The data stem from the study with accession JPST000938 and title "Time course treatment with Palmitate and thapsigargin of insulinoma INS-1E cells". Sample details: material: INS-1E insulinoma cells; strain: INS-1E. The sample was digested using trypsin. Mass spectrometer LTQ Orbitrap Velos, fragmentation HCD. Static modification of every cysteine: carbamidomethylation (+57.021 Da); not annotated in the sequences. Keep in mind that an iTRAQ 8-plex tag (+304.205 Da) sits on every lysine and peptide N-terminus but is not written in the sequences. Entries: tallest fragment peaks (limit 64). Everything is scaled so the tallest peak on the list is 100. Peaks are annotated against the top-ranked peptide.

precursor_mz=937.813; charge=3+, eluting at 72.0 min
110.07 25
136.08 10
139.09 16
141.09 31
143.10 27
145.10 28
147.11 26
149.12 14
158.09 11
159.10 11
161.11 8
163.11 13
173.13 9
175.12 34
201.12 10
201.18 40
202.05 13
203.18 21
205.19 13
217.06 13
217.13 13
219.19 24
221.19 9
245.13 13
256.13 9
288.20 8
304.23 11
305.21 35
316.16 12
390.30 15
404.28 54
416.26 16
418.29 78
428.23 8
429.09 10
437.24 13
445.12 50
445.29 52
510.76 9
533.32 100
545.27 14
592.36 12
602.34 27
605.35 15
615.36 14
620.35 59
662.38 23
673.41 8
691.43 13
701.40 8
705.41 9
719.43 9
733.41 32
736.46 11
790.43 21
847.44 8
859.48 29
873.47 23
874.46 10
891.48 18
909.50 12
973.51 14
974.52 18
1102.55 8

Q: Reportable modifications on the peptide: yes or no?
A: Yes. What should be reported: oxidation on M8.

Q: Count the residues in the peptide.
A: The peptide is 25 residues long.

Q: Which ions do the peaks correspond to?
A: 158.09 y1-NH3; 175.12 y1; 288.20 y2; 305.21 tag ion; 316.16 internal PFA; 404.28 b1; 416.26 y4; 605.35 b3; 615.36 y6; 662.38 b4; 705.41 a5; 733.41 b5; 790.43 b6; 859.48 y8; 873.47 b7-H2O; 874.46 b7-NH3; 891.48 b7; 973.51 y9; 974.52 b8-CH4SO; 1102.55 y10

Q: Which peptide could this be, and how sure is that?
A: VSNGAGTM[Oxidation]SVSLVADENPFAQGALR
Estimated confidence: 99%

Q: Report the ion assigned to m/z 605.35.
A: Assignment for m/z 605.35: b3, i.e. the first 3 residues (VSN), charge 1+.

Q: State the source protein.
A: Gelsolin (GSN, Q3SX14, Bos taurus), residues 252 to 276.